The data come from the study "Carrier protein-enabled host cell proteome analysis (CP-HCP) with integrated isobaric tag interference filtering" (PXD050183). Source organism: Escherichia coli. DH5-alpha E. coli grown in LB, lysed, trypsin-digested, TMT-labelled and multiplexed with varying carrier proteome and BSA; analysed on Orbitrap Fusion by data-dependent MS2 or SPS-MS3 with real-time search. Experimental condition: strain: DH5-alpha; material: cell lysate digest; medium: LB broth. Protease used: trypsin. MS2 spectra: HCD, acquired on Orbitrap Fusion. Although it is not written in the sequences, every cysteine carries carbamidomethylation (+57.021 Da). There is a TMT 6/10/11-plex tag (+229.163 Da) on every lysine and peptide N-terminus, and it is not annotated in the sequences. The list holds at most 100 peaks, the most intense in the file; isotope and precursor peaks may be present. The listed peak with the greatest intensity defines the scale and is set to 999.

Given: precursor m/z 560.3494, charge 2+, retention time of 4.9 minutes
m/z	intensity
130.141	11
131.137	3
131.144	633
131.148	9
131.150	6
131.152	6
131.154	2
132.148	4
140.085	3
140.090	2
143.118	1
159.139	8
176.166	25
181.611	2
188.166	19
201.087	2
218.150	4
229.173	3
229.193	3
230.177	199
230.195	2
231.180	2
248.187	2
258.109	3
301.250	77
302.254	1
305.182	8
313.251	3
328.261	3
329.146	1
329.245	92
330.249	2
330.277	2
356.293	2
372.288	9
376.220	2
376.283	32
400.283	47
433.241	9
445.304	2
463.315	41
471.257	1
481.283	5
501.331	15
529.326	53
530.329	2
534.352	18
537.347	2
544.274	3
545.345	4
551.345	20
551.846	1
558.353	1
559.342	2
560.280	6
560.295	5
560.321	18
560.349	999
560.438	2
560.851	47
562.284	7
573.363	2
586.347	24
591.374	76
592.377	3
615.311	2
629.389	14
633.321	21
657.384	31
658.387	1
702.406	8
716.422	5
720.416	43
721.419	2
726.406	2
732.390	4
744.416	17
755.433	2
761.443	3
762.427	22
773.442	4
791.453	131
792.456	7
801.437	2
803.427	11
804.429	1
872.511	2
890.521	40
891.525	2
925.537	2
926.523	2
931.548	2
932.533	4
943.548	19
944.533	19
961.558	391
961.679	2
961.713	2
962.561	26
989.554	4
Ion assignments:
* 376.283 = y(1)
* 463.315 = y(2)
* 534.352 = y(3)
* 591.374 = y(4)
* 720.416 = y(5)
* 791.453 = y(6)
* 329.245 = b(1)
* 400.283 = b(2)
* 529.326 = b(3)
* 586.347 = b(4)
* 657.384 = b(5)
* 744.416 = b(6)
* 445.304 = y(2)-18
* 573.363 = y(4)-18
* 702.406 = y(5)-18
* 773.442 = y(6)-18
* 726.406 = b(6)-18
* 301.250 = a(1)
* 372.288 = a(2)
* 501.331 = a(3)
* 558.353 = a(4)
* 629.389 = a(5)
* 716.422 = a(6)
* 551.345 = precursor-18(2+)
* 560.349 = precursor(2+)
* 130.141 = reporter
* 131.137 = reporter
* 131.144 = reporter
* 131.148 = reporter
* 131.150 = reporter
* 302.254 = a(1) iso1
* 330.249 = b(1) iso1
* 530.329 = b(3) iso1
* 551.846 = precursor-18(2+) iso1
* 560.851 = precursor(2+) iso1
* 592.377 = y(4) iso1
* 658.387 = b(5) iso1
* 721.419 = y(5) iso1
* 792.456 = y(6) iso1
Call: VAEGASK
Confidence: 99%
Next best: none
Modified residues: only the fixed ones
Elemental formula: C43[13C]8H88N10[15N]2O15
Mass error: +12.6 ppm
Share of listed intensity explained: 72%
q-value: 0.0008
Measured neutral mass: 1118.684 Da
Specificity: one end was not made by the enzyme
Residues whose order the peaks leave open: none